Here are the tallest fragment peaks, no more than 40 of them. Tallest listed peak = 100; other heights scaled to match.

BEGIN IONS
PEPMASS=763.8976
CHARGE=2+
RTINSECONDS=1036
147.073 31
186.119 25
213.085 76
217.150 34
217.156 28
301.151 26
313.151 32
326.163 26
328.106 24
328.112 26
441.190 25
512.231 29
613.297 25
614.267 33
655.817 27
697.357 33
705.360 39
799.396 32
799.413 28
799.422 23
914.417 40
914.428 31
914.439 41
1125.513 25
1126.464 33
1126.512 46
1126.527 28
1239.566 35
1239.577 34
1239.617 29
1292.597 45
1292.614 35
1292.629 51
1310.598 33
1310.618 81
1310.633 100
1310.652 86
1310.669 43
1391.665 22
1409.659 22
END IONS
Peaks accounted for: 217.156 [y2 +VV] | 186.119 [b2 +GK] | 301.151 [b3 +D] | 512.231 [b5 +PN] | 613.297 [b6 +T] | 799.396 [b8 +SV] | 914.417 [b9 +D] | 1126.512 [b11 +PD] | 1239.577 [b12 +L] | 1310.618 [b13 +A] | 655.817 [b13 2+] | 1409.659 [b14 +V] | 705.360 [b14 2+] | 1292.614 [b13-H2O] | 1391.665 [b14-H2O] | 313.151 [internal PNT] | 328.112 [internal DPD]
Match: GKDPNTSVDPDLAVV
Assignment confidence: confident, 99%
PTMs: none
Formula: C65H107N17O25
Precursor error: +11.9 ppm
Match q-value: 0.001
Organism: Homo sapiens
Observed mass: 1525.781 Da

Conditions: Derived from Homo sapiens. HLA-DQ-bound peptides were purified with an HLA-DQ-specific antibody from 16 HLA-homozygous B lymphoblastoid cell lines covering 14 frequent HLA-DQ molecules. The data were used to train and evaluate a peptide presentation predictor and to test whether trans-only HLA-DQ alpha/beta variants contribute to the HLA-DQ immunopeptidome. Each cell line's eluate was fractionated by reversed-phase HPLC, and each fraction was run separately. Recorded for this sample: run type: fraction series; strain: IHW09060; material: HLA-homozygous B lymphoblastoid cells; medium: RPMI with 15% fetal bovine serum and sodium pyruvate; extract: HLA-DQ-bound peptides (SPVL3 antibody affinity eluate); fraction: RP-HPLC fraction 20. Digestion enzyme: none used. Instrument: TripleTOF 5600.